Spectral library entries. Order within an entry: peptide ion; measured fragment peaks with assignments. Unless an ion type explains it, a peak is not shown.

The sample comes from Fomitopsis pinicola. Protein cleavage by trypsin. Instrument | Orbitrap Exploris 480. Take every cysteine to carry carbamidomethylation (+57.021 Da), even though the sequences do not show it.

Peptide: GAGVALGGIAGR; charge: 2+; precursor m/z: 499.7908
129.07 6 b2
175.12 16 y1
186.09 23 b3
228.13 18 internal AGV
257.16 31 a4
285.16 16 b4
356.19 9 b5
473.28 14 y5
530.30 70 y6
643.39 39 y7
714.43 100 y8
870.52 7 y10
Match probability: 99%